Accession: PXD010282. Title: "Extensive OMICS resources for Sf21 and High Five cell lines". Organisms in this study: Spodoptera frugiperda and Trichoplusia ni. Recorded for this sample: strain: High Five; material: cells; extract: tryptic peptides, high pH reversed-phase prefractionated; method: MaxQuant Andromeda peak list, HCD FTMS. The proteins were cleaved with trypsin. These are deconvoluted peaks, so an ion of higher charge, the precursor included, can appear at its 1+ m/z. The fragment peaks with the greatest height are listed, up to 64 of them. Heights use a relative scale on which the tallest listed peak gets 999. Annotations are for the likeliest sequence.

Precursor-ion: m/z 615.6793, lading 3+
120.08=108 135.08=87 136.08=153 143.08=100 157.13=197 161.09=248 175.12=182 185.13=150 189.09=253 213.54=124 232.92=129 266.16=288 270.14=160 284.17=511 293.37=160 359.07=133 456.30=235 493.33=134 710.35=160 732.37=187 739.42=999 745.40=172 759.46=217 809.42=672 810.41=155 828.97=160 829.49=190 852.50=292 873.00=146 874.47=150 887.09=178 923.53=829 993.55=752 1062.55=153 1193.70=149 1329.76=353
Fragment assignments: y2 +HK = 284.17, y6 = 739.42, y7 +I = 852.50, y8 +A = 923.53, y12 = 1329.76, y15^2+ +VLD = 828.97, b2 +TS = 189.09, b7 = 710.35, b8 +V = 809.42, b10 +LA = 993.55, y2-18 = 266.16, b3-18 = 270.14, a2 = 161.09, internal LA-28 = 157.13, internal LA = 185.13
Top hit: TSVLDHGVLAIDNIIHK
Reliability: 0.99
Could also be: none
Modified residues: none | Precursor error: +0.3 ppm | Intensity explained: 65% | Bonds covered: 8 of 16 | From protein: ABC-type xenobiotic transporter (LOC113497169, A0A7E5VW85) | Protein positions: 1021-1037 | Precursor neutral mass: 1844.016 Da